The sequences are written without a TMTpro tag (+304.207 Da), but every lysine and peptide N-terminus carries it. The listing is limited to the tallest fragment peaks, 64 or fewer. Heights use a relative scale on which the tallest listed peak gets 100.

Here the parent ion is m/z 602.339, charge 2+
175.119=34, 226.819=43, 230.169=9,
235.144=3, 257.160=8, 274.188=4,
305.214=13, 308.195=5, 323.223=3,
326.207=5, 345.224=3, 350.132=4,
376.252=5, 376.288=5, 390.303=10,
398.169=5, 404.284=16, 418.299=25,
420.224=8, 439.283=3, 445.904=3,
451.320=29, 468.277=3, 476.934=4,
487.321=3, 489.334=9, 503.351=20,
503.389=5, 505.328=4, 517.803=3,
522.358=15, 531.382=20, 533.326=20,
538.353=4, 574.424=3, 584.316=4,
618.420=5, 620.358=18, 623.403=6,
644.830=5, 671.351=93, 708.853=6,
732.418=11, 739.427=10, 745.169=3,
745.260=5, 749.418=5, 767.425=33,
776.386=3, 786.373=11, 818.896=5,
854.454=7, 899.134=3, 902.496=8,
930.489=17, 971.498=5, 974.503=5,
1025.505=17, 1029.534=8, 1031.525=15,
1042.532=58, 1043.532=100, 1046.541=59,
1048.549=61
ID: LDSFYVR
How sure: high, 99%
Modified residues: only the fixed ones
Theoretical neutral mass: 1202.6620 Da
Matched intensity: 36%
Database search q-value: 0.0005
Source protein: Porin domain-containing protein (Bd3157, Q6MIJ8)
Residues: 90-96
Order taken from the database: none
Ion assignments:
175.119=34 y1, 226.819=43 none, 230.169=9 none,
235.144=3 none, 257.160=8 y2-NH3, 274.188=4 y2,
305.214=13 tag ion, 308.195=5 none, 323.223=3 none,
326.207=5 none, 345.224=3 none, 350.132=4 DSF internal,
376.252=5 none, 376.288=5 none, 390.303=10 a1,
398.169=5 SFY internal, 404.284=16 none, 418.299=25 b1,
420.224=8 y3-NH3, 439.283=3 none, 445.904=3 none,
451.320=29 none, 468.277=3 none, 476.934=4 none,
487.321=3 none, 489.334=9 none, 503.351=20 none,
503.389=5 none, 505.328=4 a2, 517.803=3 none,
522.358=15 none, 531.382=20 none, 533.326=20 b2,
538.353=4 none, 574.424=3 none, 584.316=4 y4,
618.420=5 none, 620.358=18 b3, 623.403=6 none,
644.830=5 none, 671.351=93 y5, 708.853=6 none,
732.418=11 none, 739.427=10 a4, 745.169=3 none,
745.260=5 none, 749.418=5 b4-H2O, 767.425=33 b4,
776.386=3 none, 786.373=11 y6, 818.896=5 none,
854.454=7 none, 899.134=3 none, 902.496=8 a5,
930.489=17 b5, 971.498=5 none, 974.503=5 none,
1025.505=17 none, 1029.534=8 none, 1031.525=15 none,
1042.532=58 none, 1043.532=100 none, 1046.541=59 none,
1048.549=61 none

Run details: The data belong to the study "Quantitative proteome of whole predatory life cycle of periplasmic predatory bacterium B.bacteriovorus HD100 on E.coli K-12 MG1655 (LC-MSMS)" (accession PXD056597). organism=Bdellovibrio bacteriovorus HD100. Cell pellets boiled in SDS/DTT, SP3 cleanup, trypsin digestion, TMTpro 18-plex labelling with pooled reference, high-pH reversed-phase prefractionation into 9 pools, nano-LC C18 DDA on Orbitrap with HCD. Sample details: strain: HD100 and K-12 MG1655; material: cell pellet; genotype: wild type; medium: Ca/HEPES buffer. The peptides result from digestion with trypsin. Run on Orbitrap Fusion Lumos.